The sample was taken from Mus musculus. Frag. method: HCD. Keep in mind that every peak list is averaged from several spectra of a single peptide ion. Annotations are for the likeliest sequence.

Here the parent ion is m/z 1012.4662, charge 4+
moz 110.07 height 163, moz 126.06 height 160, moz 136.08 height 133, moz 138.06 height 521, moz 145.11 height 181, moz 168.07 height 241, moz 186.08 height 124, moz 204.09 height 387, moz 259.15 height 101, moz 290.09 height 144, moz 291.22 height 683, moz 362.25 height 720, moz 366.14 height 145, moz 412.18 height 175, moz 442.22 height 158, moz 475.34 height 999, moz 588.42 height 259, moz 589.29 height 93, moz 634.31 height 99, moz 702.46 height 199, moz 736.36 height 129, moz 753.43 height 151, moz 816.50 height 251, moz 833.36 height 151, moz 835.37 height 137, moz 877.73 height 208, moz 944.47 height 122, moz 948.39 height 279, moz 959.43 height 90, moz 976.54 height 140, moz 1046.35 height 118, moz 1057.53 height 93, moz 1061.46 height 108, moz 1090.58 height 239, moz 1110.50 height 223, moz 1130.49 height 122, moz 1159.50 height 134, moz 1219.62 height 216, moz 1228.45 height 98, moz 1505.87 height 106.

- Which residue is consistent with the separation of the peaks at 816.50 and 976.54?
  Peak-to-peak difference 160.04; matches cysteine (C) with carbamidomethylation, residue mass 160.03.

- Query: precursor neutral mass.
  First m/z − 1.00728, then × 4: 4045.836 Da.

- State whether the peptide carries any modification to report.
  Affirmative: an iTRAQ 4-plex tag on the N-terminus, phosphorylation on S4, carbamidomethylation on C28 and an iTRAQ 4-plex tag on K34.

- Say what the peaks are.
  475.34 (y3), 362.25 (y2), 291.22 (y1), 948.39 (b8-H3PO4), 588.42 (y4), 816.50 (y6), 1090.58 (y8), 1110.50 (b20-H3PO4^2), 1219.62 (y9), 702.46 (y5), 145.11 (intact tag), 412.18 (int PDAQ), 110.07 (immonium H), 442.22 (b4-H3PO4), 833.36 (b7-H3PO4), 976.54 (y7), 1159.50 (b20^2), 1061.46 (b9-H3PO4), 259.15 (b1), 589.29 (b5-H3PO4)

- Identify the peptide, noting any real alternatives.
  (itraq4)-NGGS(ph)FEDDLSLGAEANHLHEPDAQVENC(cam)NNILAK(itraq4) (0.99)